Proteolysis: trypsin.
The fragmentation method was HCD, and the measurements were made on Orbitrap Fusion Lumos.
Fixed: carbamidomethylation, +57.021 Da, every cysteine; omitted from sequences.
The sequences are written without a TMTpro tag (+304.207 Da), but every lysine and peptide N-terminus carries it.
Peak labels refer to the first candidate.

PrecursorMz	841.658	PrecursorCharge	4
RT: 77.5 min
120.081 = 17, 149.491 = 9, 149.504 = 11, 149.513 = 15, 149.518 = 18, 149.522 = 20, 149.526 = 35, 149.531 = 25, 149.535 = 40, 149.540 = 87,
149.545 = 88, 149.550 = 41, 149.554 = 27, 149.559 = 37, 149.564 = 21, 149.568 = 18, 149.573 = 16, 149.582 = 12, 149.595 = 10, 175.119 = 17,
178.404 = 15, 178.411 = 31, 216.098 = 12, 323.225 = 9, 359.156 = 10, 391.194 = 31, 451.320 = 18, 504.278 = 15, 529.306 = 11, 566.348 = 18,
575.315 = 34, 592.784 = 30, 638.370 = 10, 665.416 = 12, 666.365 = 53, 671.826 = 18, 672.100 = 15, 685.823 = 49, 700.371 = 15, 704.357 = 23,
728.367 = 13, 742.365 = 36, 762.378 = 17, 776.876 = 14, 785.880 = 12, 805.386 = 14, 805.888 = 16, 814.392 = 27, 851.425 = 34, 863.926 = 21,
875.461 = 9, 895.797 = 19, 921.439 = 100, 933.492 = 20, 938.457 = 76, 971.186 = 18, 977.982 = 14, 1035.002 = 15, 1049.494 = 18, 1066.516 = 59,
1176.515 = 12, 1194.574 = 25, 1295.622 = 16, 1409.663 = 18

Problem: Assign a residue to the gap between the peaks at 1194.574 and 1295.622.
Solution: The peaks are 101.048 apart, matching threonine (T) with residue mass 101.048.

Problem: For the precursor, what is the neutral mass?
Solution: 3362.603 Da. Working: subtract the proton mass 1.00728 from the m/z, then multiply by 4.

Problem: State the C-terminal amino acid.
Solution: Arginine (R).

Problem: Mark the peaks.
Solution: [(175.119, "y1"), (391.194, "y3"), (504.278, "y4"), (575.315, "y5"), (704.357, "y6"), (851.425, "y7"), (938.457, "y8"), (1066.516, "y9"), (1194.574, "y10"), (1295.622, "y11"), (1409.663, "y12"), (529.306, "b2"), (666.365, "b3"), (592.784, "b8(2+)"), (685.823, "b9(2+)"), (742.365, "b10(2+)"), (785.880, "b11(2+)"), (814.392, "b12(2+)"), (863.926, "b13(2+)"), (921.439, "b14(2+)"), (977.982, "b15(2+)"), (1035.002, "b16(2+)"), (1049.494, "y9-NH3"), (776.876, "b11-H2O(2+)"), (805.386, "b12-H2O(2+)"), (638.370, "a3"), (216.098, "int NT"), (359.156, "int SGVD"), (120.081, "imm(F)"), (805.888, "b12-H2O(2+)+i")]

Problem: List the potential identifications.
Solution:
1. HSHPGFGCWLSGVDINTQQSFEALSER	near certain, 99%

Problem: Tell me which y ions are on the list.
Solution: y1, y3, y4, y5, y6, y7, y8, y9, y10, y11 and y12.

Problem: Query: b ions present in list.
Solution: b2, b3, b8, b9, b10, b11, b12, b13, b14, b15 and b16.

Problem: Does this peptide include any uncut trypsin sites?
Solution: Zero.